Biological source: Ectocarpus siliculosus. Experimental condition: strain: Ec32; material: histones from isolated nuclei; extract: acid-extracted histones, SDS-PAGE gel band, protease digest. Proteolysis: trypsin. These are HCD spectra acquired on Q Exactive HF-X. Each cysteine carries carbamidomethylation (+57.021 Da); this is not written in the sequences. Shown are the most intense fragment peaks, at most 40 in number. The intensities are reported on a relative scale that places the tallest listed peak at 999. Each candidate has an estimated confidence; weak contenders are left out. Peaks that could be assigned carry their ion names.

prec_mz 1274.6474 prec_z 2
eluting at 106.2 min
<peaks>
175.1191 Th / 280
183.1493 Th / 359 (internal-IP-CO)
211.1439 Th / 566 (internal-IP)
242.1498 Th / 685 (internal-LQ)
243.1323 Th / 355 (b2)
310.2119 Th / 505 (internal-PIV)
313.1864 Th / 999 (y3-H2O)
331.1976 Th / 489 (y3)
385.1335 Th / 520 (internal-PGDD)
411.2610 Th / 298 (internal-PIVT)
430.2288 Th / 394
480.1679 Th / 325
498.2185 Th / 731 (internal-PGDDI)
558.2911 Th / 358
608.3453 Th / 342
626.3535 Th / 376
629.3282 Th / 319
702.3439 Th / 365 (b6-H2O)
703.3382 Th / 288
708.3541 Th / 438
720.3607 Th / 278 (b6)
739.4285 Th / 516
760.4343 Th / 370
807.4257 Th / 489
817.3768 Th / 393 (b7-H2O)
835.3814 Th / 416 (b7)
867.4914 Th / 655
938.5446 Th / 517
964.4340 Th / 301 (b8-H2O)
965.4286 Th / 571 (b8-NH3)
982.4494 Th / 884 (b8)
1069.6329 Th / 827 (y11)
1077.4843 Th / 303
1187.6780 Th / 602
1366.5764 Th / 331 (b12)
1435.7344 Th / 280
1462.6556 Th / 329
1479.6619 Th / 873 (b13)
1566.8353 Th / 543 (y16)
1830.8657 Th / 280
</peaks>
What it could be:
* ELLSNYDFPGDDIPIVTGSALQAL (confidence 0.90)
Error: +2.3 ppm; Explained intensity: 60%; Cleavages seen: 7 of 23; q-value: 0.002; Taxon: Ectocarpus siliculosus; Precursor neutral mass: 2547.280 Da; Cleavage: one end was not made by the enzyme